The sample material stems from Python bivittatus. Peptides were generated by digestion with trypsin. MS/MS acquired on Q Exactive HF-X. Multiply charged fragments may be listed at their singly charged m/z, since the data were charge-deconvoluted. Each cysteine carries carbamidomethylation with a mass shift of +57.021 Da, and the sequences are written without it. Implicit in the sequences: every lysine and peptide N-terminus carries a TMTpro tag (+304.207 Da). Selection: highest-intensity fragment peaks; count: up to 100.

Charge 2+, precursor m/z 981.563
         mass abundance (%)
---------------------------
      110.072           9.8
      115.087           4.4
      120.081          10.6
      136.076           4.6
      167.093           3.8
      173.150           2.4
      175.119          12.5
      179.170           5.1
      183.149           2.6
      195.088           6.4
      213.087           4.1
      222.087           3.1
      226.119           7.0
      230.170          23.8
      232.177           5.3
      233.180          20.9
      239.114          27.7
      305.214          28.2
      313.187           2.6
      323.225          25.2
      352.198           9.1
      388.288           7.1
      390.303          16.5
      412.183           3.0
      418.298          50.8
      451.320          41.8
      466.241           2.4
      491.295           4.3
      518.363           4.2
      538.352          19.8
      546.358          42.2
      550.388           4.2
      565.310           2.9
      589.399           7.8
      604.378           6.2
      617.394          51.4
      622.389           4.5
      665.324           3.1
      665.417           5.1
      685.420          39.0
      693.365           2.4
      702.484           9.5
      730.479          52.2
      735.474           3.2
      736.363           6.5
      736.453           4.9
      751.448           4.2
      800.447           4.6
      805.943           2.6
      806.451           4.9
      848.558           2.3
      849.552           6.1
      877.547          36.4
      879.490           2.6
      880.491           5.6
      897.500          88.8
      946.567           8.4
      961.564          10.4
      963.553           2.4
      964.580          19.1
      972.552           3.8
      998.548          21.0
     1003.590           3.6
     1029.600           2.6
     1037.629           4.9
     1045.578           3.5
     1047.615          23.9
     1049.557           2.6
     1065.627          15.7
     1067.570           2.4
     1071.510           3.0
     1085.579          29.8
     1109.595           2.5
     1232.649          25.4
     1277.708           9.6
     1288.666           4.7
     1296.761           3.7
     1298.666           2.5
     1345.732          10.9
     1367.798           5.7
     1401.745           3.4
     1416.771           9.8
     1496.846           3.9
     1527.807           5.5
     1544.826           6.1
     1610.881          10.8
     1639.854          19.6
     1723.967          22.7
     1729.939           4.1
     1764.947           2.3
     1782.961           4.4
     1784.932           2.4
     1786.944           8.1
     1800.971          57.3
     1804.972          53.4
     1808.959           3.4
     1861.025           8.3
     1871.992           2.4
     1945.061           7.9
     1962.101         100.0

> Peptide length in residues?
A total of 12 residues.

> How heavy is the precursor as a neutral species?
The neutral mass is 1961.111 Da, from (m/z − 1.00728) × 2.

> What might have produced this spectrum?
LQALFSTPDFSK, 99%

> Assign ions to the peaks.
[(451.320, "y1+"), (538.352, "y2+"), (685.420, "y3+"), (800.447, "y4+"), (897.500, "y5+"), (998.548, "y6+"), (1085.579, "y7+"), (1232.649, "y8+"), (1345.732, "y9+"), (1416.771, "y10+"), (1544.826, "y11+"), (418.298, "b1+"), (546.358, "b2+"), (617.394, "b3+"), (730.479, "b4+"), (877.547, "b5+"), (964.580, "b6+"), (1065.627, "b7+"), (1277.708, "b9+"), (879.490, "y5-H2O+"), (1067.570, "y7-H2O+"), (1527.807, "y11-NH3+"), (946.567, "b6-H2O+"), (1047.615, "b7-H2O+"), (390.303, "a1+"), (518.363, "a2+"), (589.399, "a3+"), (702.484, "a4+"), (849.552, "a5+"), (1037.629, "a7+"), (972.552, "p-H2O++"), (213.087, "PD internal"), (313.187, "QAL internal"), (120.081, "imm F"), (305.214, "intact tag")]

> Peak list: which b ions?
b1, b2, b3, b4, b5, b6, b7 and b9.